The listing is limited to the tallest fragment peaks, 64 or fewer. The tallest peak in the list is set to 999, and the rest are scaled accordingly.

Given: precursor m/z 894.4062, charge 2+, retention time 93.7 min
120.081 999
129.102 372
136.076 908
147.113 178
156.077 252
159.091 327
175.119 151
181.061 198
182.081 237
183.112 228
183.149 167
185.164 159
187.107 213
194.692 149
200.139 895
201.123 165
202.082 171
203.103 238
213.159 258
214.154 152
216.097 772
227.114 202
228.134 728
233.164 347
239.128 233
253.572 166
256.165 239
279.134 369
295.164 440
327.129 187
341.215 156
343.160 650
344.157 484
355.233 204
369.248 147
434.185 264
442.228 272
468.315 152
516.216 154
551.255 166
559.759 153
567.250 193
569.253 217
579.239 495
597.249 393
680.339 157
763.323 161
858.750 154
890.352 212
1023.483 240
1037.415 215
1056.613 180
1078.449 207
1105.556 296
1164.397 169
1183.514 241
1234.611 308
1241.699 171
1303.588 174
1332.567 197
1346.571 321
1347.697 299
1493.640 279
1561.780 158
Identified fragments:
- Imm-F, 120.081
- Imm-Y, 136.076
- y1, 182.081
- b2, 216.097
- y2, 295.164
- b3-NH3, 327.129
- b3, 344.157
- y3, 442.228
- b9, 1023.483
- b10, 1183.514
- b11, 1346.571
- b12, 1493.640
ID: SQQLSNDHIC(cam)YFLY - confident
Modified residues: carbamidomethylation on C10 | Calculated monoisotopic mass: 1786.7985 Da | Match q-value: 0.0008 | Source protein: Mitogen-activated protein kinase 3 (MAPK3, P27361) | Location: 135-148 | Organism: Homo sapiens | Termini: one end was not made by the enzyme | Order not shown by the fragments: S1-Q2, L4-I9

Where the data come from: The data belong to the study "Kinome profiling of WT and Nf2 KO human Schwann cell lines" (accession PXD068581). Biological source: Homo sapiens. Sample details: strain: hTERT ipn02.3 2lambda Schwann cell line; material: cultured Schwann cells; genotype: NF2 knockout; clone: NF2 knockout clone 3; medium: DMEM with 10% fetal bovine serum; extract: multiplexed kinase inhibitor bead (MIB) enrichment. Protein cleavage by trypsin. The peptide ions were fragmented by HCD; the mass spectrometer was Q Exactive HF.